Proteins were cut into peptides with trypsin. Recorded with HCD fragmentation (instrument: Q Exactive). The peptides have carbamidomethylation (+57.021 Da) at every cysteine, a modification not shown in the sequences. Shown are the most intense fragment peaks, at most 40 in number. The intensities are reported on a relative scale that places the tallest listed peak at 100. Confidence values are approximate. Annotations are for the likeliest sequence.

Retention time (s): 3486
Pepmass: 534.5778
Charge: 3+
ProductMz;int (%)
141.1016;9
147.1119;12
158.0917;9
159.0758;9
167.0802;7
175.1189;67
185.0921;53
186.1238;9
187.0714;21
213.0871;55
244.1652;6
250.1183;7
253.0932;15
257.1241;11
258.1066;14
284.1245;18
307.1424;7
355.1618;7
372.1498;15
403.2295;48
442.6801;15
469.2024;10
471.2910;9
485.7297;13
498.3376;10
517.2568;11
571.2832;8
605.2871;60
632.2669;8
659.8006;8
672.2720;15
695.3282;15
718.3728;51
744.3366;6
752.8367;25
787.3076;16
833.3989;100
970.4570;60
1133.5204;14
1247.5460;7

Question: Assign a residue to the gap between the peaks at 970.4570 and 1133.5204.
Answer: A residue mass of 163.0633, that of tyrosine (Y), matches the observed gap of 163.0634.

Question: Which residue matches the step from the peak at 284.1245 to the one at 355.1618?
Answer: Taking the difference yields 71.0373, in agreement with alanine (A), residue mass 71.0371.

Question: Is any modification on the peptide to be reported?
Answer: No modifications to list.

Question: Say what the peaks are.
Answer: 175.1189 [y(1) +R], 403.2295 [y(3) +VE], 605.2871 [y(5) +SD], 718.3728 [y(6) +I], 833.3989 [y(7) +D], 970.4570 [y(8) +H], 485.7297 [y(8)^2], 1133.5204 [y(9) +Y], 659.8006 [y(11)^2 +AN], 695.3282 [y(12)^2 +A], 752.8367 [y(13)^2 +D], 213.0871 [b(2) +PD], 284.1245 [b(3) +A], 355.1618 [b(4) +A], 469.2024 [b(5) +N], 632.2669 [b(6) +Y], 442.6801 [b(8)^2 +HD], 158.0917 [y(1)-NH3], 185.0921 [a(2)], 159.0758 [int. DA-CO], 187.0714 [int. DA], 253.0932 [int. HD], 257.1241 [int. AAN], 258.1066 [int. DAA], 372.1498 [int. DAAN]

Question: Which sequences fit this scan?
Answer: PDAANYHDISDVER
Assignment confidence: firm

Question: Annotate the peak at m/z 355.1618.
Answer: The signal at m/z 355.1618 is annotated b(4): the first 4 residues (PDAA), charge 1+.

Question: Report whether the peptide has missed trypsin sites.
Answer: No, none.

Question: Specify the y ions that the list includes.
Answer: y1, y3, y5, y6, y7, y8, y9, y11, y12 and y13.